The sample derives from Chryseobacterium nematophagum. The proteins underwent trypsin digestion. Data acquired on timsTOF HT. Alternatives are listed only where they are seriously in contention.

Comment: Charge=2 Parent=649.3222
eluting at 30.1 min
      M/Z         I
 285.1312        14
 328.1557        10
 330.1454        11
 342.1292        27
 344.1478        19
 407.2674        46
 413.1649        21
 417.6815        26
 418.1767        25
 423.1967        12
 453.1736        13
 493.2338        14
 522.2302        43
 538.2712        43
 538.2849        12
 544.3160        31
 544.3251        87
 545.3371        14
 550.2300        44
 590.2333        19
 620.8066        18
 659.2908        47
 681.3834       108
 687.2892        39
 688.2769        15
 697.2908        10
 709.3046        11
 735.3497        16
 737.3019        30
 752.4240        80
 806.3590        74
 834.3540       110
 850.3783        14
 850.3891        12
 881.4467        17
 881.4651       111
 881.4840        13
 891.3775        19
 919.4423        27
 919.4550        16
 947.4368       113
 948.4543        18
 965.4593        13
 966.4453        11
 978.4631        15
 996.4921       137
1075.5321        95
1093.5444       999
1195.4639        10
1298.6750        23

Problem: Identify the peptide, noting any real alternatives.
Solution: GFPDEAHHFLK
Estimated probability: 99%
Next best: nothing close

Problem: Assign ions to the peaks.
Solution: y(9)+ = 1093.5444 | y(8)+ = 996.4921 | y(7)+ = 881.4651 | y(5)+ = 681.3834 | y(9)-H2O+ = 1075.5321 | y(4)+ = 544.3251 | y(6)+ = 752.4240 | y(3)+ = 407.2674 | PDEAH internal = 550.2300 | y(9)-H2O++ = 538.2712 | PDEAHH internal = 687.2892 | PDE internal = 342.1292 | PDEA internal = 413.1649 | b(8)+ = 891.3775 | y(10)++ = 620.8066 | AHHF internal = 493.2338 | DEAH internal = 453.1736

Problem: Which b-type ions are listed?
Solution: b8.

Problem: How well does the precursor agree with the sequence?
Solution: Referenced to the computed m/z of 649.3198, the error is +3.6 ppm.

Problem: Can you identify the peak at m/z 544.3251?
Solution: m/z 544.3251 = y(4)+; the last 4 residues (HFLK), charge 1+.